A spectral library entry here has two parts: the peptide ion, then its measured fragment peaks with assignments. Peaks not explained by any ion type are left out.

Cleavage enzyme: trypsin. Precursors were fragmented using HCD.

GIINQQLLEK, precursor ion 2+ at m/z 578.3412
101.071	18	Imm-Q
102.055	14	Imm-E
129.102	58	y1-H2O
130.086	36	y1-NH3
143.118	100	a2
147.113	55	y1
171.113	23	b2
228.134	16	IN internal
243.109	12	NQ internal
258.145	15	y2-H2O
276.155	15	y2
371.168	13	NQQ internal
389.240	17	y3
484.250	14	INQQ internal
502.324	18	y4
630.383	10	y5
758.442	15	y6
855.461	10	y7-NH3
872.484	62	y7
985.568	28	y8
Reliability: secure, 99%

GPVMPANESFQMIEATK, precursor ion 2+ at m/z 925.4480
104.053	6	Imm-M
120.081	6	Imm-F
127.087	42	a2
129.102	7	y1-H2O
141.102	10	PA-CO internal
147.113	9	y1
155.082	72	b2
169.097	9	PA internal
226.155	26	a3
236.140	10	b3-H2O
248.161	9	y2
254.150	100	b3
283.140	10	PAN internal
319.198	10	y3
357.196	13	a4
385.191	10	b4
412.183	12	PANE internal
448.241	14	y4
561.325	8	y5
692.365	13	y6
733.355	12	y13²⁺
820.425	9	y7
967.493	10	y8
1054.525	18	y9
1183.568	9	y10
1297.610	14	y11
1368.648	11	y12
1465.701	64	y13
Reliability: secure, 99%

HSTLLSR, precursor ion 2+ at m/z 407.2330
110.071	100	Imm-H
158.093	2	y1-NH3
175.119	10	y1
197.103	5	a2
207.088	4	b2-H2O
215.139	2	TL internal
225.098	13	b2
245.124	3	y2-NH3
262.152	2	y2
284.161	4	STL-H2O internal
302.171	3	STL internal
358.210	3	y3-NH3
375.235	3	y3
398.227	11	precursor-H2O²⁺
439.230	1	b4
488.321	5	y4
571.357	3	y5-H2O
589.367	18	y5
658.390	4	y6-H2O
676.399	46	y6
Reliability: secure, 99%

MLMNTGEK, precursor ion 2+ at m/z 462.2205
104.053	63	Imm-M
129.102	24	y1-H2O
130.086	9	y1-NH3
147.113	12	y1
159.077	4	TG internal
187.072	2	GE internal
216.098	6	NT internal
217.137	100	a2
245.132	15	b2
246.091	3	MN internal
258.145	7	y2-H2O
276.155	2	y2
288.119	2	TGE internal
315.166	2	y3-H2O
333.177	19	y3
347.139	3	MNT internal
416.215	4	y4-H2O
434.225	20	y4
530.257	3	y5-H2O
531.240	9	y5-NH3
548.268	23	y5
661.300	4	y6-H2O
662.284	3	y6-NH3
679.309	67	y6
774.382	3	y7-H2O
792.393	37	y7
Reliability: secure, 99%

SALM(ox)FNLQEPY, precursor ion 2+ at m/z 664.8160
101.071	6	Imm-Q
102.055	6	Imm-E
120.081	12	Imm-F
131.082	7	a2
136.076	27	Imm-Y
159.077	10	b2
182.081	16	y1
258.109	4	QE internal
261.126	5	LM(ox) internal
272.161	10	b3
279.134	100	y2
295.112	4	M(ox)F internal
409.154	5	M(ox)FN internal
419.197	9	b4
522.239	5	LM(ox)FN internal
680.308	5	b6
793.395	5	b7
Reliability: secure, 99%